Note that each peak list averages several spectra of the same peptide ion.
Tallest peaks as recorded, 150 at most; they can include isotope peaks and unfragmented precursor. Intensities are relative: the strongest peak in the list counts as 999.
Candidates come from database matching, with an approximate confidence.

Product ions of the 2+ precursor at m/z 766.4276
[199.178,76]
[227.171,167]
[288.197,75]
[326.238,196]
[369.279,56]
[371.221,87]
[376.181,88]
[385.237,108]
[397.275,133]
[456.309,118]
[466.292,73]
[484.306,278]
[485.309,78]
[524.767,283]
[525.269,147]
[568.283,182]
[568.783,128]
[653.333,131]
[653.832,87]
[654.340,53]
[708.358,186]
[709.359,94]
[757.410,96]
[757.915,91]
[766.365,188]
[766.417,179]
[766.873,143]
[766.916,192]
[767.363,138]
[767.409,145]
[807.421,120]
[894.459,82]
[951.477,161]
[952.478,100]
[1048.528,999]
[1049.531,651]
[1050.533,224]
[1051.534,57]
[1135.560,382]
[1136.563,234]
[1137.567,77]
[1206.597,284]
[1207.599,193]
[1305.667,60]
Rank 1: LLVASPGSVSAFDLR
Estimated probability: 99%
PTMs: none
Elemental formula: C69H114N18O21
Backbone bonds with an ion: 9 of 14
Fragment assignments: 1048.528 -> y10+, 1049.531 -> y10+ isotope, 1135.560 -> y11+, 1206.597 -> y12+, 524.767 -> y10++, 484.306 -> b5+, 1136.563 -> y11+ isotope, 1050.533 -> y10+ 2nd isotope, 326.238 -> b3+, 1207.599 -> y12+ isotope, 766.916 -> p++ isotope, 708.358 -> y6+, 568.283 -> y11++, 766.417 -> p++, 227.171 -> b2+, 951.477 -> y9+, 525.269 -> y10++ isotope, 767.409 -> p++ 2nd isotope, 397.275 -> b4+, 653.333 -> y13++, 568.783 -> y11++ isotope, 807.421 -> y7+, 456.309 -> a5+, 952.478 -> y9+ isotope, 757.410 -> p-H2O++, 709.359 -> y6+ isotope, 757.915 -> p-H2O++ isotope, 376.181 -> FDL internal, 653.832 -> y13++ isotope, 371.221 -> LVAS internal, 894.459 -> y8+, 485.309 -> b5+ isotope, 1137.567 -> y11+ 2nd isotope, 199.178 -> a2+, 288.197 -> y2+, 466.292 -> b5-H2O+, 1305.667 -> y13+, 1051.534 -> y10+ 3rd isotope, 369.279 -> a4+, 654.340 -> y13++ 2nd isotope

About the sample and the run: Organism: Zea mays. The method of fragmentation was CID.